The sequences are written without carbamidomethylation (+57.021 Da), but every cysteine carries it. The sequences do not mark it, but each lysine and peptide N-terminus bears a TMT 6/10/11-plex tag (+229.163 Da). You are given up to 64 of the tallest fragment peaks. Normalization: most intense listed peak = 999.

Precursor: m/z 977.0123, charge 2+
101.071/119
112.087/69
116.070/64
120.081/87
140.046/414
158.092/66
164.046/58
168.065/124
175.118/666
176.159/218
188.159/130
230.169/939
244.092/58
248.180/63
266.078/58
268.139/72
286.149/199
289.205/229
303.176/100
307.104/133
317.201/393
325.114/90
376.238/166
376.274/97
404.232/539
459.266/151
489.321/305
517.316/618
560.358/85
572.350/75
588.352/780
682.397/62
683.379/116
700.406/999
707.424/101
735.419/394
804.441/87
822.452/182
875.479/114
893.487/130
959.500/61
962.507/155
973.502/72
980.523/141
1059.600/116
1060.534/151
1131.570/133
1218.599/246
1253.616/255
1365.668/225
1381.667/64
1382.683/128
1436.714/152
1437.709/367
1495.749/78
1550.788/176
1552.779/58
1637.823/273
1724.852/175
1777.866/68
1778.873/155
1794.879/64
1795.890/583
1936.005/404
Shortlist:
1. SSLAFSASSADQLGVQR (confidence 99%)
Modified residues: only the fixed ones | Theoretical neutral mass: 1952.0166 Da | Mass error: -3.4 ppm | Cleavages seen: 13 of 16 | Protein match: Uncharacterized protein (NEMVEDRAFT_v1g207976, A7S7G8) | Protein positions: 272-288 | Taxon: Nematostella vectensis | Order taken from the database: S9-D11, G14-V15
What each peak is: 101.07 Imm-Q | 112.09 Imm-R-17 | 120.08 Imm-F | 158.09 y1-17 | 175.12 y1 | 230.17 intact tag | 244.09 int. DQ | 286.15 y2-17 | 289.21 a1 | 303.18 y2 | 317.20 b1 | 376.24 a2 | 404.23 b2 | 459.27 y4 | 489.32 a3 | 517.32 b3 | 560.36 a4 | 572.35 y5 | 588.35 b4 | 683.38 y6-17 | 700.41 y6 | 707.42 a5 | 735.42 b5 | 804.44 b6-18 | 822.45 b6 | 875.48 b7-18 | 893.49 b7 | 962.51 b8-18 | 973.50 y9 | 980.52 b8 | 1060.53 y10 | 1131.57 y11 | 1218.60 y12 | 1253.62 b11 | 1365.67 y13 | 1381.67 b12 | 1436.71 y14

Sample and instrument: The sample under study is from Nematostella vectensis. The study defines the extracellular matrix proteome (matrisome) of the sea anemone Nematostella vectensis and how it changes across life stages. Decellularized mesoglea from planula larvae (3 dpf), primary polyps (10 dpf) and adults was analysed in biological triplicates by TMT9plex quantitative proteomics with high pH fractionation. Conditions of this sample: material: decellularized mesoglea (extracellular matrix). Enzymatic digestion was performed using trypsin. Spectra from Q Exactive.